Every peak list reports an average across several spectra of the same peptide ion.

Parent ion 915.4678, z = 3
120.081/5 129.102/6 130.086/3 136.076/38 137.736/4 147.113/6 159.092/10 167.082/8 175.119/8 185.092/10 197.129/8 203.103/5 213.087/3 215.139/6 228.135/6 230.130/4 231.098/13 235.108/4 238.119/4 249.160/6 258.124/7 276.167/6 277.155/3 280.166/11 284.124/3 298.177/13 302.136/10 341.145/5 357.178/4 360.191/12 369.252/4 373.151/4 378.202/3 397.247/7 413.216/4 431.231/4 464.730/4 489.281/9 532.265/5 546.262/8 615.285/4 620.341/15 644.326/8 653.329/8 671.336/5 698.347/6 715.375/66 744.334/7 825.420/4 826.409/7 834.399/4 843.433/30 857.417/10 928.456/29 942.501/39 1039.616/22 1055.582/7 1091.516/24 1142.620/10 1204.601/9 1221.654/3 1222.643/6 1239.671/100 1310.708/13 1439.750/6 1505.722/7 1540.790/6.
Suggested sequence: AWDKNELAYITEAPSIVQPENVTR
Confidence: very strong
Alternative assignments: nothing close
Elemental formula: C122H190N32O40 | Theoretical neutral mass: 2743.3817 Da | Residues the ladder does not order: A1-W2, K4-N5, P19-E20, N21-V22
Annotated peaks: 175.119: y1, 276.167: y2, 489.281: y4, 715.375: y6, 843.433: y7, 942.501: y8, 1055.582: y9, 1142.620: y10, 1239.671: y11, 620.341: y11++, 1310.708: y12, 1439.750: y13, 1540.790: y14, 258.124: b2, 373.151: b3, 615.285: b5, 744.334: b6, 857.417: b7, 928.456: b8, 464.730: b8++, 1091.516: b9, 546.262: b9++, 1204.601: b10, 653.329: b11++, 1505.722: b13, 698.347: y6-NH3, 825.420: y7-H2O, 826.409: y7-NH3, 413.216: y7-H2O++, 1221.654: y11-H2O, 1222.643: y11-NH3, 644.326: b11-H2O++, 230.130: a2, 167.082: int PS-H2O, 185.092: int PS, 197.129: int IT-H2O, 203.103: int TE-CO, 213.087: int TE-H2O, 215.139: int IT, 228.135: int VQ, 231.098: int TE, 235.108: int AY, 249.160: int YI-CO, 277.155: int YI, 280.166: int PSI-H2O, 284.124: int TEA-H2O, 298.177: int PSI, 302.136: int TEA, 341.145: int PEN, 357.178: int NEL, 360.191: int YIT-H2O, 378.202: int YIT, 397.247: int PSIV, 136.076: imm(Y), 159.092: imm(W)

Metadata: The sample material stems from Escherichia coli. Frag. method: HCD.